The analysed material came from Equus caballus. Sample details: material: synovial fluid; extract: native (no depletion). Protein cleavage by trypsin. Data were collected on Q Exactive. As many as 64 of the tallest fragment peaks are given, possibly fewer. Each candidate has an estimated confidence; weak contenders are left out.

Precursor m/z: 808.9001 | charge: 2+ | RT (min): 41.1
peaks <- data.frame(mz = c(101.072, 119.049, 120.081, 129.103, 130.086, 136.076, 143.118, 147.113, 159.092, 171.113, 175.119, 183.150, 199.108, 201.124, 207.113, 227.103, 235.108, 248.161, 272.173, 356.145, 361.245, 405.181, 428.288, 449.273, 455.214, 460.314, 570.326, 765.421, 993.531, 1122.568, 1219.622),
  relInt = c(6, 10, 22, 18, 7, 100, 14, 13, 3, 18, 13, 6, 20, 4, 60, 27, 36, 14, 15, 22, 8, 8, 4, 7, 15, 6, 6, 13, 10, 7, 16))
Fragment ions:
ion	m/z
y1 +K	147.113
y2 +T	248.161
y3 +L	361.245
y4 +V	460.314
y7 +SSM	765.421
y9 +EV	993.531
y10 +E	1122.568
y11 +P	1219.622
b2 +SF	235.108
y1-H2O	129.103
y1-NH3	130.086
a2	207.113
internal-PE-CO	199.108
internal-PE	227.103
internal-PEE	356.145
internal-VSSM	405.181
internal-PEEV	455.214
immonium F	120.081
immonium Y	136.076
Peptide call: SFYPEEVSSMVLTK
Confidence in the match: 0.99
Other possibilities: none
Modified residues: none
Elemental formula: C73H113N15O24S
Precursor error: +3.3 ppm
Cleavages seen: 9 of 13
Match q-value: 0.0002
Precursor neutral mass: 1615.786 Da
Order taken from the database: S1-F2, E6-V7, S8-M10